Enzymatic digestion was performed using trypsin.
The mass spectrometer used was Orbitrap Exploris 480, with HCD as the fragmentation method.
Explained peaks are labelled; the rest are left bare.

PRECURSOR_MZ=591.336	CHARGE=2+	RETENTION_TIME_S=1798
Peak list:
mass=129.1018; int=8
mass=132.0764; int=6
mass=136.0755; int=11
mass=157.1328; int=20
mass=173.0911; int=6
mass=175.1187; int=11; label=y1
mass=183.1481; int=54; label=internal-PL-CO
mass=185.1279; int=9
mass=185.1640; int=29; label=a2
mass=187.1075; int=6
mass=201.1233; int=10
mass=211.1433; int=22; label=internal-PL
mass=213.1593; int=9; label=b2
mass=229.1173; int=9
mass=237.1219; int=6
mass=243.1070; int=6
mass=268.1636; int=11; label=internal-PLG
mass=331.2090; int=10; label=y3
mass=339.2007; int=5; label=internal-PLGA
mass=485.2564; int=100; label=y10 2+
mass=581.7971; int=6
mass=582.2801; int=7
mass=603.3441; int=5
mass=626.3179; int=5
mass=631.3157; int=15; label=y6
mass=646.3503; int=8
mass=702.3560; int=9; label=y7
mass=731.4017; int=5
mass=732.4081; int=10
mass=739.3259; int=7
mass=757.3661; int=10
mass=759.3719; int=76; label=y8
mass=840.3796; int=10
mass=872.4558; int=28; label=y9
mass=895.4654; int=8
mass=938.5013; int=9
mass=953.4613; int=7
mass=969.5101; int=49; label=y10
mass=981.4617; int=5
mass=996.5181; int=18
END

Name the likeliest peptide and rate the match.
IVPLGAGQDVGR (prob. 99%)

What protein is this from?
Integrator complex subunit 11 (ints-11, Q9U3K2), residues 10 to 21.

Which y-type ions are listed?
y1, y3, y6, y7, y8, y9 and y10.